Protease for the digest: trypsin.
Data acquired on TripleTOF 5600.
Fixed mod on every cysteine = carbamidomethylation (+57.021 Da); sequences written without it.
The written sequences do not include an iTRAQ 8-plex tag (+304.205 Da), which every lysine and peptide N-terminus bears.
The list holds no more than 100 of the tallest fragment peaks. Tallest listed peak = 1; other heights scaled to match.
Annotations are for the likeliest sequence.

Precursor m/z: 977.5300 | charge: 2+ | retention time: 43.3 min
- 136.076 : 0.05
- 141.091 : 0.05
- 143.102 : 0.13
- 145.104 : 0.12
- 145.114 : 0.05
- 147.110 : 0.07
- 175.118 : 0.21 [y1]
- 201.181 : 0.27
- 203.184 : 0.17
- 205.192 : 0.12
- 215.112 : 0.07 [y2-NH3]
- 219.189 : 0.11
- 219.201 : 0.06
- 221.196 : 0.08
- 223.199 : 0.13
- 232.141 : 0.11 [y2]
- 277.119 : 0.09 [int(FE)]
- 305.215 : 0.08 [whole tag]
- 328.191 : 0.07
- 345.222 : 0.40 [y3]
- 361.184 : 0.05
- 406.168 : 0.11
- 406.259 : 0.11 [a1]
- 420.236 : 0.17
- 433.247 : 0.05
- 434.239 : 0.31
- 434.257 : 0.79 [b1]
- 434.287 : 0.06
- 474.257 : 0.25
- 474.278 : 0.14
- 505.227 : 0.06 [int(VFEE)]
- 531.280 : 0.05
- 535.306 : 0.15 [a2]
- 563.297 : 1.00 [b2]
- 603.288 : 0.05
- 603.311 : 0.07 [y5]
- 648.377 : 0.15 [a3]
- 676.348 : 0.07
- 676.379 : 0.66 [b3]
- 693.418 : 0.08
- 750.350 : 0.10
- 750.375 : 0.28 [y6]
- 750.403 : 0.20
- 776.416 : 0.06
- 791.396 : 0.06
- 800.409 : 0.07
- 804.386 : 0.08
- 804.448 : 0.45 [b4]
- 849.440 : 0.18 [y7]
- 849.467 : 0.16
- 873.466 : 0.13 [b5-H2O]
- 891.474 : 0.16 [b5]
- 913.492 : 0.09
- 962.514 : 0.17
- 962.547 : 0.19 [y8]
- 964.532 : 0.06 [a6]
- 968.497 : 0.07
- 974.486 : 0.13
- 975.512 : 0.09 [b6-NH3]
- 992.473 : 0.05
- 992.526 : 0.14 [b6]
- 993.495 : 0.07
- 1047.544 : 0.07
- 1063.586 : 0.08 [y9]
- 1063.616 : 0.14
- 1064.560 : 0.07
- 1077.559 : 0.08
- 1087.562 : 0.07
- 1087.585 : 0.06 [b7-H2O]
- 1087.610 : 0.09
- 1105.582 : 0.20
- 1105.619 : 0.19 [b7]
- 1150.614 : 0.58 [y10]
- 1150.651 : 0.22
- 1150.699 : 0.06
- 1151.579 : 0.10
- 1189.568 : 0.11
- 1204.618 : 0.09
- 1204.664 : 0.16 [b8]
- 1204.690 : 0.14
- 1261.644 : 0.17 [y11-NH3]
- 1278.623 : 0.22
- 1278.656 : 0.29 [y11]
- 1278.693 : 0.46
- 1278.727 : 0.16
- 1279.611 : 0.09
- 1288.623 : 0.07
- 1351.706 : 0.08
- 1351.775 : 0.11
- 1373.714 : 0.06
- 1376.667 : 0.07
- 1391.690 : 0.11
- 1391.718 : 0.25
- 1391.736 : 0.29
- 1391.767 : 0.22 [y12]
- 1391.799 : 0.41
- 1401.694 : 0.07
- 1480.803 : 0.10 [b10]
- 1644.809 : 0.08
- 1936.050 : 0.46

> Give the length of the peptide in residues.
Residue count: 14.

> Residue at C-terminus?
R, that is, arginine.

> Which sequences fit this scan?
EELQSTLVFEEIGR
Reliability: 99%
Competing matches: none in contention

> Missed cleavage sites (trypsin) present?
No missed cleavages.

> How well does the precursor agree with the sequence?
The calculated m/z comes out at 977.5254, for an error of +4.7 ppm.

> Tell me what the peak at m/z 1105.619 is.
m/z 1105.619: b7, the first 7 residues (EELQSTL), charge 1+.